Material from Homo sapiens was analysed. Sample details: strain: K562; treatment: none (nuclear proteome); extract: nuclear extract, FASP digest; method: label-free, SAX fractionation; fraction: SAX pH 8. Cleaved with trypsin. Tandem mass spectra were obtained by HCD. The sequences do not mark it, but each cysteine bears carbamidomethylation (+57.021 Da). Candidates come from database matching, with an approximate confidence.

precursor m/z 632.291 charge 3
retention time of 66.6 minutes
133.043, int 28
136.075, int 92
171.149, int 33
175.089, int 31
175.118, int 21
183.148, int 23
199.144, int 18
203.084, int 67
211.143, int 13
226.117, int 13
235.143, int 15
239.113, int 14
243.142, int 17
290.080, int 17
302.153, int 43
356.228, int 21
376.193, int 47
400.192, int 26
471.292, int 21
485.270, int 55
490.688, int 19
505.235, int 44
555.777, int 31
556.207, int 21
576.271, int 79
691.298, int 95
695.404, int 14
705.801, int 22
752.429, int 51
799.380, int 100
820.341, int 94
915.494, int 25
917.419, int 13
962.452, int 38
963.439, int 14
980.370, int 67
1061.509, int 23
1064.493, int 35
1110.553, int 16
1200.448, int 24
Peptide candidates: {"NKIEPLGYCEDAESNR": "99%"}
PTMs: only the fixed ones; Chemical formula: C78H123N23O30S; Calculated monoisotopic mass: 1893.8527 Da; Organism: Homo sapiens; Observed mass: 1893.851 Da
Assigned peaks:
133.043,Imm-C(cam)
136.075,Imm-Y
175.118,y1
183.148,int PL-28
211.143,int PL
226.117,b2-17
243.142,b2
290.080,int CE
356.228,b3
376.193,y3
485.270,b4
490.688,y8^2
505.235,y4
576.271,y5
691.298,y6
695.404,b6
705.801,y12^2
752.429,b7
820.341,y7
915.494,b8
980.370,y8
1200.448,y10